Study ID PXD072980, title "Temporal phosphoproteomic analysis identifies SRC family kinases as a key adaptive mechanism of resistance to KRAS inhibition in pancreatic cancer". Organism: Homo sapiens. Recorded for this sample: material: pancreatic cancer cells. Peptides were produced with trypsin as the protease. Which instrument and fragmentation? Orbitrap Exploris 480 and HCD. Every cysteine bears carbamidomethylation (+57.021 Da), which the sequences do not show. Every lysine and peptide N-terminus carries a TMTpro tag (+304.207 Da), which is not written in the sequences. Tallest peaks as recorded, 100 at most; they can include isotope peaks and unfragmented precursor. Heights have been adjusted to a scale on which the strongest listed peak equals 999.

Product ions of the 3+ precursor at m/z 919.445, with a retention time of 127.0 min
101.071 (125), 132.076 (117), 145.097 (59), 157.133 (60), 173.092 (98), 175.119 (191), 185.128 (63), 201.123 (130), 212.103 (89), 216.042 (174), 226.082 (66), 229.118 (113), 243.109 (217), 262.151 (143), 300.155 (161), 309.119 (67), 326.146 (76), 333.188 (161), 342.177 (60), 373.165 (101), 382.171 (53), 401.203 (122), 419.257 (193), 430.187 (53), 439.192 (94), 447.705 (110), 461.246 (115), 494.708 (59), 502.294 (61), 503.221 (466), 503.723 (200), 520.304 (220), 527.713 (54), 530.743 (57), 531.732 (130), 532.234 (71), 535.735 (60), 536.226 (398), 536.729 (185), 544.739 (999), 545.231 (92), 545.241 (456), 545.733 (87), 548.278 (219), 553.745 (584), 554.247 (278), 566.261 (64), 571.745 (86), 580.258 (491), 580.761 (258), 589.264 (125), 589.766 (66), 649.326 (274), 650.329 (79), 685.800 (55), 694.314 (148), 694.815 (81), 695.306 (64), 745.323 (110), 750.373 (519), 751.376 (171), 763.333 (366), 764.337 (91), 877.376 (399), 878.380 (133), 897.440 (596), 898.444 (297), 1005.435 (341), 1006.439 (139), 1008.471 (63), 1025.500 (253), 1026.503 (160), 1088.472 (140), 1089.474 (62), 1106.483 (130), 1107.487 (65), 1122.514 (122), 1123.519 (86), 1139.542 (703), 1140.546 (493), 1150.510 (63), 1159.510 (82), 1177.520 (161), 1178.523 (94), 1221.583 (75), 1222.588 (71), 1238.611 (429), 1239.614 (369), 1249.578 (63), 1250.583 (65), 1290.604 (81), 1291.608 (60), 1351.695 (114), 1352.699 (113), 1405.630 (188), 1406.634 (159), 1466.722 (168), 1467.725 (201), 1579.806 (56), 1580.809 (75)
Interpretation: NTY(+79.97)NQTALDIVNQFTTSQASR 0.99
Mods: phosphorylation on Y3
Formula: C108[13C]7H184N31[15N]2O43P
Bonds covered: 20 of 20
Protein: Caskin-2 (CASKIN2, Q8WXE0)
Protein's organism: Homo sapiens
Peak labels: y10 = 1139.542 | y8 = 897.440 | y7 = 750.373 | y10 13C = 1140.546 | y11 = 1238.611 | b4 = 877.376 | y11 13C = 1239.614 | b3 = 763.333 | b5 = 1005.435 | y8 13C = 898.444 | y6 = 649.326 | y9 = 1025.500 | b2 = 520.304 | y5 = 548.278 | internal NQ = 243.109 | y13 13C = 1467.725 | b1 = 419.257 | y1 = 175.119 | b9 = 1405.630 | imm. Y(ph) = 216.042 | y7 13C = 751.376 | y13 = 1466.722 | b7 = 1177.520 | internal ALD = 300.155 | y3 = 333.188 | y9 13C = 1026.503 | b9 13C = 1406.634 | y2 = 262.151 | b6-H2O = 1088.472 | b5 13C = 1006.439 | b4 13C = 878.380 | b6 = 1106.483 | internal LD-CO = 201.123 | imm. Q = 101.071 | y10-NH3 = 1122.514 | internal TALD = 401.203 | y4 = 461.246 | y12 = 1351.695 | y12 13C = 1352.699 | internal LD = 229.118 | b3-H2O = 745.323 | internal TA = 173.092 | b7 13C = 1178.523 | b3 13C = 764.337 | y10-NH3 13C = 1123.519 | b7-H2O = 1159.510 | b8 = 1290.604 | y6 13C = 650.329 | y14 13C = 1580.809 | y11-NH3 = 1221.583 | y11-NH3 13C = 1222.588 | b6 13C = 1107.487 | internal AL = 185.128 | y9-NH3 = 1008.471 | b6-H2O 13C = 1089.474 | b2-H2O = 502.294 | internal VNQ = 342.177 | internal AL-CO = 157.133 | b8 13C = 1291.608 | internal TA-CO = 145.097 | y14 = 1579.806